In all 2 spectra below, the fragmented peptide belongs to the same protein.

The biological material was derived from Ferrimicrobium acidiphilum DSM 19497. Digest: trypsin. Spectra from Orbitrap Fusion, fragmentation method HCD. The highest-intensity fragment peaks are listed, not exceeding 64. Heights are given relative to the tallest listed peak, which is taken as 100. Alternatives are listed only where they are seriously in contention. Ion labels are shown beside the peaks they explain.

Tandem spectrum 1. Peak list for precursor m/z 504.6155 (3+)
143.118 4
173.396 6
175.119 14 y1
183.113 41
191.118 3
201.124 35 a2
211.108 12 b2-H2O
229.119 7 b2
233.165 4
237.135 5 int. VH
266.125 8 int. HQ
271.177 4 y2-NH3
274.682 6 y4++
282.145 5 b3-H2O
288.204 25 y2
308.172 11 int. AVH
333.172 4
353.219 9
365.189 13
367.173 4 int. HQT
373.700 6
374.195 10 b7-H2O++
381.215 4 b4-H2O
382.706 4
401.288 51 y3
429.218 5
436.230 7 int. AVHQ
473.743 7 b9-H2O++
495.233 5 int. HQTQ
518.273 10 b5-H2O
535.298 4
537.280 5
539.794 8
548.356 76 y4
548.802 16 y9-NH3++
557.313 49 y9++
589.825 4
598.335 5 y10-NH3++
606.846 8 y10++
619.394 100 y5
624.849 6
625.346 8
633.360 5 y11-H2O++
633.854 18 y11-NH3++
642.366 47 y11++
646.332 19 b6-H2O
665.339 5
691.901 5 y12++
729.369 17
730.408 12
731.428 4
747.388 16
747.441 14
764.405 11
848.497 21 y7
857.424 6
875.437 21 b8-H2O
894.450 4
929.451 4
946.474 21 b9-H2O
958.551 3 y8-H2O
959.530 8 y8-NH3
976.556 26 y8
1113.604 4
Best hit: EVAVHQTQAFLLR
Conf.: 99%

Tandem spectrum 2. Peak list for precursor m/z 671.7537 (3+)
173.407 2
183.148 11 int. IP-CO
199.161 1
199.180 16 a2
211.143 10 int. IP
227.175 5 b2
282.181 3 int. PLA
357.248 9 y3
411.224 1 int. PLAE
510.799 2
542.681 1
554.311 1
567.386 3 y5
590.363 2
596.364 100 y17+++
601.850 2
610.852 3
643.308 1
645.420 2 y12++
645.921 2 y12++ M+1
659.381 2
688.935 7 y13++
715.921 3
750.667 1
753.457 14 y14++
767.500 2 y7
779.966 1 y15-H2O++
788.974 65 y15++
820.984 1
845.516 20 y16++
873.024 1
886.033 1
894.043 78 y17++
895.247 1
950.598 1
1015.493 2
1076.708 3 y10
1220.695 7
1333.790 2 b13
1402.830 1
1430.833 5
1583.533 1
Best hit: LIPLAESGRPLVSLPLPLK
Conf.: 99%

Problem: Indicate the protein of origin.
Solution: histidine kinase (cssS, A0A0D8FSL2).

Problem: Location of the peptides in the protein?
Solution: EVAVHQTQAFLLR (40-52), LIPLAESGRPLVSLPLPLK (83-101).

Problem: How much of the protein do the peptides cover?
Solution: 32 of the 485 residues, or 7%.